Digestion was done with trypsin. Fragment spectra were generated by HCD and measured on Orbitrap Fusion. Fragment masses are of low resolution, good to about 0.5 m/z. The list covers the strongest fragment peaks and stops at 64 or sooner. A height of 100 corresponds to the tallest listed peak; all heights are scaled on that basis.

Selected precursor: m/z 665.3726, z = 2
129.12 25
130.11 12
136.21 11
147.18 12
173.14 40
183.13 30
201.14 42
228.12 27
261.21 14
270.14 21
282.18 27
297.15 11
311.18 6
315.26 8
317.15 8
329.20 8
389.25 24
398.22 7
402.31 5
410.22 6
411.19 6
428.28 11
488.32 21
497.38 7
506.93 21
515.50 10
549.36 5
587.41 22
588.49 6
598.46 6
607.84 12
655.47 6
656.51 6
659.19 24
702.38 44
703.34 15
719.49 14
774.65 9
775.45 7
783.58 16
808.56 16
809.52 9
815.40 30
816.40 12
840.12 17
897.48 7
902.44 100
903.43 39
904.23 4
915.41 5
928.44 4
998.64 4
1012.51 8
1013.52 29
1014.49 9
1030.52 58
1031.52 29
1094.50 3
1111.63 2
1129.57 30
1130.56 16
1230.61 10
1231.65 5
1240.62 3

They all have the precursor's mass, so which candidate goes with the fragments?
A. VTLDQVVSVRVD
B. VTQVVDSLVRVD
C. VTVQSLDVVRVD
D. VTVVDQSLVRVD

Answer: C

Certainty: secure
What each peak is:
- 173.14: a2
- 183.13: b2-18
- 201.14: b2
- 282.18: b3-18
- 389.25: y3
- 410.22: b4-18
- 428.28: b4
- 488.32: y4
- 497.38: b5-18
- 506.93: y9-18(2+)
- 549.36: b10(2+)
- 587.41: y5
- 588.49: y5 isotope
- 656.51: prec-18(2+)
- 702.38: y6
- 703.34: y6 isotope
- 815.40: y7
- 816.40: y7 isotope
- 902.44: y8
- 903.43: y8 isotope
- 1012.51: y9-18
- 1013.52: y9-17
- 1014.49: y9-17 isotope
- 1030.52: y9
- 1031.52: y9 isotope
- 1111.63: y10-18
- 1129.57: y10
- 1130.56: y10 isotope
- 1230.61: y11
- 1231.65: y11 isotope